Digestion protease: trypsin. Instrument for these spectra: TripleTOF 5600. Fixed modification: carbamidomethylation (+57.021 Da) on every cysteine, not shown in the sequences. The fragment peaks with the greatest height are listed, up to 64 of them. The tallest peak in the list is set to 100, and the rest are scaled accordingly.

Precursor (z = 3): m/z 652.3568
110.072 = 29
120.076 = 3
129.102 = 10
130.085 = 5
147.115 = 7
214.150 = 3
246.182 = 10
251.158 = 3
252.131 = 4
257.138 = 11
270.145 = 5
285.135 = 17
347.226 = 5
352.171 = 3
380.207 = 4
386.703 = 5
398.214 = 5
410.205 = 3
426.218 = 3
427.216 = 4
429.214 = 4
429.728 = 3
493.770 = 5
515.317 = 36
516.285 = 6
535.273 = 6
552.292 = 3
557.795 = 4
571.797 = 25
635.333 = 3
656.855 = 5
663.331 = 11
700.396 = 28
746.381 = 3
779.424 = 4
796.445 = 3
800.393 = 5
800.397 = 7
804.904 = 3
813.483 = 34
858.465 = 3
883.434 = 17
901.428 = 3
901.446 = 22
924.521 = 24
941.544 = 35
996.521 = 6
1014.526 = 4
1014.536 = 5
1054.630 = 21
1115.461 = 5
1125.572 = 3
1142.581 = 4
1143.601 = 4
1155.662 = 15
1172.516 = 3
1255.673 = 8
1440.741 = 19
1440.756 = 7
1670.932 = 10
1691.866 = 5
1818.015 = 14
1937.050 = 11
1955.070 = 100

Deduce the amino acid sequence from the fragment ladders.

A neutral mass of 1954.049 Da follows from the precursor at m/z 652.3568 with charge 3+.

y series, reading in from the C-terminus, initial value water plus a proton (19.018):
y1 147.115: +128.097 = K
y2 246.182: +99.067 = V
y3 347.226: +101.044 = T
y5 515.317: +168.091 = a gap that may be A + P (this step gives no order)
y7 700.396: +185.079 = a gap that may be A + N, or G + Q (this step gives no order)
y8 813.483: +113.087 = L/I
y9 941.544: +128.061 = Q
y10 1054.630: +113.086 = L/I
y11 1155.662: +101.032 = T
y? 1670.932: +515.270 = an unread stretch
y? 1818.015: +147.083 = F
The whole peptide (MH+) lies 137.04 above the last y ion, matching H

In the b series, reading runs from the N-terminus and begins at a proton (1.007):
b2 285.135: +284.128 = a gap that may be F + H (this step gives no order)
b3 398.214: +113.079 = L/I
b4 535.273: +137.059 = H
b5 663.331: +128.058 = Q
b6 800.393: +137.062 = H
b7 901.446: +101.053 = T
b8 1014.526: +113.080 = L/I
b9 1142.581: +128.055 = Q
b10 1255.673: +113.092 = L/I
b12 1440.756: +185.083 = a gap that may be A + N, or G + Q (this step gives no order)

Combined: HFLHQHTLQL{185.083}{168.091}TVK. These steps give only the mass of each gap. Each L may be isoleucine.

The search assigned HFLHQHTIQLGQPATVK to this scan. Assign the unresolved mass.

185.083 Da is GQ, whose residues add up to 185.080.
168.091 Da is PA, whose residues add up to 168.090.
The peptide's calculated mass is 1954.054 Da.

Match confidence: 0.99
Fragment matches:
110.072  imm(H)
129.102  y_1-H2O
130.085  y_1-NH3
147.115  y_1
246.182  y_2
257.138  a_2
270.145  internal-PAT
285.135  b_2
347.226  y_3
380.207  b_3-H2O
398.214  b_3
515.317  y_5
535.273  b_4
571.797  b_9++
656.855  b_11++
663.331  b_5
700.396  y_7
779.424  y_14++
796.445  y_8-NH3
800.393  b_6
813.483  y_8
883.434  b_7-H2O
901.446  b_7
924.521  y_9-NH3
941.544  y_9
996.521  b_8-H2O
1014.526  b_8
1054.630  y_10
1125.572  b_9-NH3
1142.581  b_9
1155.662  y_11
1255.673  b_10
1440.756  b_12
1670.932  y_15
1691.866  b_15-H2O
1818.015  y_16
1955.070  precursor